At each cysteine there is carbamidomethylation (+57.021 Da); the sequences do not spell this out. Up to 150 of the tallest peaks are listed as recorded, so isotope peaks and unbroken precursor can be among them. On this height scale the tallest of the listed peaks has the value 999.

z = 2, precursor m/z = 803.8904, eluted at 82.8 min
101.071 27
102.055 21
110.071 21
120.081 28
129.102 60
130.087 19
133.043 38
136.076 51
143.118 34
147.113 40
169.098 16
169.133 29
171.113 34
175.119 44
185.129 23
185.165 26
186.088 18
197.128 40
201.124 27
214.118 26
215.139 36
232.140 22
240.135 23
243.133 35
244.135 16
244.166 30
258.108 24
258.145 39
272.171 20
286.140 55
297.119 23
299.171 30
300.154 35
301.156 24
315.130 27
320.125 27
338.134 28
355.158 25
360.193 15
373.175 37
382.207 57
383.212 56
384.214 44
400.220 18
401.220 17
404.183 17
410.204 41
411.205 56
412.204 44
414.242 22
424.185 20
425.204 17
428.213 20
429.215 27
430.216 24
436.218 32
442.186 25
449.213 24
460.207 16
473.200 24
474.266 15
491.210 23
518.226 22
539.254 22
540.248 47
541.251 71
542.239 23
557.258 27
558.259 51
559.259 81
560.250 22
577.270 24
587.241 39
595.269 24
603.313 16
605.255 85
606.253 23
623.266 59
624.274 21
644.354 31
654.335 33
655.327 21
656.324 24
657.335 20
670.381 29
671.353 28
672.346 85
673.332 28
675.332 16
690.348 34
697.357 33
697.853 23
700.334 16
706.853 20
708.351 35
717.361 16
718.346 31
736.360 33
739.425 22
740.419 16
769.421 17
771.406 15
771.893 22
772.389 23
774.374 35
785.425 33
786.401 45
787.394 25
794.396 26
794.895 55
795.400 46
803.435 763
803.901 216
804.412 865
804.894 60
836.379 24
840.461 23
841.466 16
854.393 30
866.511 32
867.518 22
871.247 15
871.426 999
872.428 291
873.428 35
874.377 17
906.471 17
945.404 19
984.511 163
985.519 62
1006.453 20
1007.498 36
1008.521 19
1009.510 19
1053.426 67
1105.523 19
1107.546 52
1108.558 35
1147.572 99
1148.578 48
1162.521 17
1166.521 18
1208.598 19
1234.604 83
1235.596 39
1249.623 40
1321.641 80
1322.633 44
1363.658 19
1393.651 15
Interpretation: DGLSSYIPGNELEGR
Match confidence: 99%
PTMs: none
Formula: C68H107N19O26
Error: +1.7 ppm
Cleavages seen: 10 of 14
Observed mass: 1605.766 Da
Residues whose order the peaks leave open: D1-L3, G9-N10, L12-E13
Annotation:
- y8, 871.43
- y8 isotope, 872.43
- y9, 984.51
- y10, 1147.57
- b6-H2O, 605.26
- y11, 1234.60
- y12, 1321.64
- y9 isotope, 985.52
- b6, 623.27
- IPGN internal, 382.21
- b3, 286.14
- immonium Y, 136.08
- y10 isotope, 1148.58
- y1, 175.12
- y12 isotope, 1322.63
- a3, 258.15
- b4, 373.18
- EL-CO internal, 215.14
- EL internal, 243.13
- y7, 774.37
- y8 2nd isotope, 873.43
- LEG internal, 300.15
- GL internal, 171.11
- GL-CO internal, 143.12
- y8++, 436.22
- b7-H2O, 718.35
- y8-NH3, 854.39
- SSY internal, 338.13
- LS internal, 201.12
- SSY-H2O internal, 320.13
- b4-H2O, 355.16
- a6, 595.27
- y2, 232.14
- immonium E, 102.06
- b6 isotope, 624.27
- b5, 460.21
- y5, 603.31
- y4, 474.27

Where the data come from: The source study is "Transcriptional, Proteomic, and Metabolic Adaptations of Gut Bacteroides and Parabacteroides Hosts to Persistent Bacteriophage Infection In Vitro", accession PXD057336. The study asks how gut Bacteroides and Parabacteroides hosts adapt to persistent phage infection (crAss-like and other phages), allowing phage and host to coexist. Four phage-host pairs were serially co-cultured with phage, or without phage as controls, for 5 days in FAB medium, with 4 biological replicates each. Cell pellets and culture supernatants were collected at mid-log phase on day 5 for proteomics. Protease for the digest: trypsin. MS/MS on Orbitrap Exploris 480, fragmentation by HCD.